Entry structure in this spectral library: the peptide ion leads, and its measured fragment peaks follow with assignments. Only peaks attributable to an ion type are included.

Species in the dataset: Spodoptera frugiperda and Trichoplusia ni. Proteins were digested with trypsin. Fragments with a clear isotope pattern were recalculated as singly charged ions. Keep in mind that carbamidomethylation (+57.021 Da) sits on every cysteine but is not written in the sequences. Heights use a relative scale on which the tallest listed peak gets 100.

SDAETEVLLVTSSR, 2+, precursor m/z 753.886
175.071, 4 a2 / 175.119, 8 y1 /
201.087, 18 int(AE) / 203.066, 26 b2 /
213.160, 4 int(VL) / 231.097, 8 int(ET) /
274.104, 29 b3 / 302.134, 4 int(AET) /
349.183, 12 y3 / 403.147, 12 b4 /
450.231, 45 y4 / 486.184, 10 b5-18 /
504.191, 4 b5 / 549.301, 57 y5 /
615.232, 10 b6-18 / 633.238, 9 b6 /
662.383, 68 y6 / 714.298, 4 b7-18 /
732.304, 7 b7 / 775.468, 96 y7 /
845.396, 6 b8 / 874.536, 86 y8 /
1003.580, 72 y9 / 1104.629, 100 y10 /
1233.660, 13 y11
ID confidence: 99%

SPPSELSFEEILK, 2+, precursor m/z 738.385
129.102, 2 y1-18 / 130.086, 2 y1-17 /
147.113, 10 y1 / 157.097, 88 a2 /
167.081, 2 b2-18 / 185.092, 46 b2 /
215.139, 4 int(EL-28) / 243.136, 2 int(EL) /
260.197, 10 y2 / 264.134, 8 b3-18 /
282.146, 9 b3 / 296.125, 4 int(PSE-18) /
314.138, 8 int(PSE) / 330.163, 2 int(SEL) /
351.169, 2 b4-18 / 373.281, 4 y3 /
411.189, 3 int(PPSE) / 427.220, 6 int(PSEL) /
493.196, 4 int(SFEE) / 498.223, 2 b5 /
502.330, 3 y4 / 611.309, 2 b6 /
631.364, 2 y5 / 778.431, 3 y6 /
865.468, 27 y7 / 978.559, 19 y8 /
1107.590, 3 y9 / 1194.629, 37 y10 /
1273.688, 6 y11-18 / 1291.677, 100 y11 /
1388.730, 77 y12 / 1475.759, 6 p
ID confidence: 99%